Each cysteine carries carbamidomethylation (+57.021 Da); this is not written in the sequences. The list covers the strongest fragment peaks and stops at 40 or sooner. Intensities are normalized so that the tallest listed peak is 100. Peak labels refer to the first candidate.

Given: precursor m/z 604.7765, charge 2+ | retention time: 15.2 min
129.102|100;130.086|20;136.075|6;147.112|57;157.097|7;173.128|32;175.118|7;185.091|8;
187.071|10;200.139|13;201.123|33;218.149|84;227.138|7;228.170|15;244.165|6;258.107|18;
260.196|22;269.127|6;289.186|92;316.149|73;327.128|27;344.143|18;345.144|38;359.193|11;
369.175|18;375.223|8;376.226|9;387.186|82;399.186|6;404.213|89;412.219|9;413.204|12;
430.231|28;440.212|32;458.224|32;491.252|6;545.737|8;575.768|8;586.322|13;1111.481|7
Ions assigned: 147.11 = y1 +K | 404.21 = y3 +QE | 1111.48 = y10 | 185.09 = b2 +PS | 129.10 = y1-H2O | 130.09 = y1-NH3 | 387.19 = y3-NH3 | 157.10 = a2
Top candidate: PSSLMDSSQEK - very high, 99%
Modified residues: none; Elemental formula: C48H81N13O21S; Mass error: -0.5 ppm; Explained intensity: 34%; Bonds covered: 4 of 10; From protein: Regulation of nuclear pre-mRNA domain-containing protein 2 (RPRD2, Q5VT52); Species: Homo sapiens; Observed mass: 1207.538 Da

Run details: Sample origin: Homo sapiens. Sample details: strain: SH-SY5Y; material: cells; genotype: TurboID-TDP43 C244A mutant; extract: streptavidin pull-down. The proteins were cleaved with trypsin. Which instrument and fragmentation? Q Exactive and HCD.